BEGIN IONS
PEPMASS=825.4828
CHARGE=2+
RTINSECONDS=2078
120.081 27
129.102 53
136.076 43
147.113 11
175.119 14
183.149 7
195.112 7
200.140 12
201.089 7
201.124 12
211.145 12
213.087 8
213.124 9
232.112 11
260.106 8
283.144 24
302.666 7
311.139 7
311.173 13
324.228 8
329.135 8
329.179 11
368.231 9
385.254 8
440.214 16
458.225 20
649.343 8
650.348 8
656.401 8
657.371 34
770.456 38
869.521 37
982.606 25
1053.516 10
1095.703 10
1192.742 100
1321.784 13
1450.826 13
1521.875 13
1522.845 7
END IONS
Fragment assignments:
175.119  y1
183.149  int. PL-CO
200.140  b2
201.089  int. AE
211.145  int. PL
311.173  b3-H2O
324.228  int. PLL
329.179  b3
368.231  y3-NH3
385.254  y3
440.214  b4-H2O
458.225  b4
650.348  b6-H2O
657.371  y7
770.456  y8
869.521  y9
982.606  y10
1192.742  y12
1321.784  y13
1450.826  y14
1521.875  y15
Best match: KAEEPLLVLGSGAPLR
Match confidence: 0.99
Mods: none
Chemical formula: C74H128N20O22
Explained intensity: 60%
Order taken from the database: P5-L6, G10-A13, P14-L15

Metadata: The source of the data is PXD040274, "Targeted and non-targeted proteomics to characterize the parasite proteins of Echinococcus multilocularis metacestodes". The sample analysed here came from Echinococcus multilocularis. Recorded for this sample: material: metacestode vesicle tissue; method: nanoLC C18, Q Exactive, data-dependent label-free. Digest: trypsin. Peptide fragmentation: HCD.